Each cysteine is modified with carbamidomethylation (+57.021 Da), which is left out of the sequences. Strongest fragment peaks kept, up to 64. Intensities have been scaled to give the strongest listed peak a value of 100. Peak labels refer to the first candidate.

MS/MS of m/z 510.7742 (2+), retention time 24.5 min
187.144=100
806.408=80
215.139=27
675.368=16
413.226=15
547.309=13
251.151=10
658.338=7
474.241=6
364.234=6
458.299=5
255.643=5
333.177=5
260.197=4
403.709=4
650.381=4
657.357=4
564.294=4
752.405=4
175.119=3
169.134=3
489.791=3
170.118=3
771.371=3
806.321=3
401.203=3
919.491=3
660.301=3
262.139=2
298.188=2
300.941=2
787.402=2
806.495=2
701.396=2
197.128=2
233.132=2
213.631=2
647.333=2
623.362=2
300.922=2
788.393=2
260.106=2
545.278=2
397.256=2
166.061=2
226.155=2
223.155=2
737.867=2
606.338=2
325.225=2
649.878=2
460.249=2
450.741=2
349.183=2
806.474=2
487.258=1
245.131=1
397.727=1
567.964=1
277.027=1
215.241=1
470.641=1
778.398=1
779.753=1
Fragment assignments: 262.139 is y2, 333.177 is y3, 547.309 is y4, 675.368 is y5, 806.408 is y6, 403.709 is y6^2, 919.491 is y7, 460.249 is y7^2, 215.139 is b2, 474.241 is b4, 657.357 is y5-H2O, 658.338 is y5-NH3, 788.393 is y6-H2O, 197.128 is b2-H2O, 187.144 is a2, 245.131 is int. LM, 260.106 is int. MQ, 401.203 is int. K[+86.0368]AD, 545.278 is int. MQK[+86.0368]A
Ranked matches:
  TLMQK[+86.0368]ADK, probability 0.90
Monoisotopic mass: 1019.5321 Da
Precursor mass error: +1.7 ppm
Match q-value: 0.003
Observed mass: 1019.534 Da

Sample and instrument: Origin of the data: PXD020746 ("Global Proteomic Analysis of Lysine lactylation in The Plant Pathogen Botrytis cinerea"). The sample: organism: Botrytis cinerea; strain: B05.10; material: mycelium; genotype: wild type; medium: YEPD; extract: anti-lactyllysine enriched tryptic peptides. Proteolytic enzyme: trypsin. Peptides were fragmented with HCD and the spectra were recorded on Q Exactive HF.